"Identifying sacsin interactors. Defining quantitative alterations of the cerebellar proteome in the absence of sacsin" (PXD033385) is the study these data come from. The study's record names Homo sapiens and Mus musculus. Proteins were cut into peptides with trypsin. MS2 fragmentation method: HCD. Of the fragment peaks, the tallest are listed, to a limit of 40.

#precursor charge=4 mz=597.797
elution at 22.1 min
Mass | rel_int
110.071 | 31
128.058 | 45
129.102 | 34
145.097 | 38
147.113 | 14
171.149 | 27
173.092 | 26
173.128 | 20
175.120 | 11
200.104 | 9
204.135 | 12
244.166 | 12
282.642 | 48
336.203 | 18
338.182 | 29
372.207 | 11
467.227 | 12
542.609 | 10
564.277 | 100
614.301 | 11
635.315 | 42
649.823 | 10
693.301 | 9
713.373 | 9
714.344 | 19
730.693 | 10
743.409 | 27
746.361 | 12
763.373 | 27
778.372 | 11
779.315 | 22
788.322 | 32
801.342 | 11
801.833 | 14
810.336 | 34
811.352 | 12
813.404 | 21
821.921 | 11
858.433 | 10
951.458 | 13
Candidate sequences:
1) VVHLYRNGKDQDAEQAPEYR: 90%
Modified residues: none
Molecular formula: C103H158N32O34
Calculated mass: 2387.1618 Da
Backbone bonds with an ion: 8 of 19
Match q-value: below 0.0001
Species: Mus musculus
Order not shown by the fragments: V1-H3, L4-D12, A13-E14
Peak identities: 175.12 y1 | 338.18 y2 | 467.23 y3 | 564.28 y4 | 282.64 y4^2 | 635.32 y5 | 763.37 y6 | 336.20 b3 | 713.37 b12^2 | 813.40 b14^2 | 542.61 b14^3 | 171.15 a2 | 200.10 QA internal | 110.07 immonium H